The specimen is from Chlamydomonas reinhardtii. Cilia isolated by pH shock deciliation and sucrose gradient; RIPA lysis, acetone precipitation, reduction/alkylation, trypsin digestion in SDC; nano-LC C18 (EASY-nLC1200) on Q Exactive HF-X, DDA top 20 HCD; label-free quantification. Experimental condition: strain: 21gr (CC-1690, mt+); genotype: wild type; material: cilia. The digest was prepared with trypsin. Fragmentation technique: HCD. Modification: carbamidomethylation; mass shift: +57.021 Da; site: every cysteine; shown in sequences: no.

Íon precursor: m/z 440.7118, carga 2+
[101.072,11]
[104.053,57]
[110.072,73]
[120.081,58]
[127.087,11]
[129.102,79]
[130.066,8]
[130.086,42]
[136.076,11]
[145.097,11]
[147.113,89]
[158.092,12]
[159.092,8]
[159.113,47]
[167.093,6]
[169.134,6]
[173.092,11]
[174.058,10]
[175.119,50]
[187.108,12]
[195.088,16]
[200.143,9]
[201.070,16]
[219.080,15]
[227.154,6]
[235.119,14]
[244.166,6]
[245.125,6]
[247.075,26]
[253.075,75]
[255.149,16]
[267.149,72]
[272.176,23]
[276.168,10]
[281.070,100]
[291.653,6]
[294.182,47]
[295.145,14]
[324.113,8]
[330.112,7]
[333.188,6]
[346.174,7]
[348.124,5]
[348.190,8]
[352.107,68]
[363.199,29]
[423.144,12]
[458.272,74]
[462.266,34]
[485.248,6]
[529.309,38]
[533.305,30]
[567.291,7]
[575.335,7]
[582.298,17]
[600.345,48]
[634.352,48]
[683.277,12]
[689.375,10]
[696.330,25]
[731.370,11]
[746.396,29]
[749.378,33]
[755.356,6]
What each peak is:
104.053 imm M
158.092 y_1-NH3+
175.119 y_1+
219.080 a_2+
247.075 b_2+
276.168 y_2+
330.112 b_3-H2O+
346.174 y_3-NH3+
348.124 b_3+
363.199 y_3+
462.266 y_4+
533.305 y_5+
634.352 y_6+
731.370 y_7-H2O+
749.378 y_7+
Proposed sequence: MDTAVSTR [90%]
Error: -3.4 ppm
Matched intensity: 22%
Cleavages seen: 7 of 7
Neutral mass: 879.409 Da
Order not fixed by the main ion series: none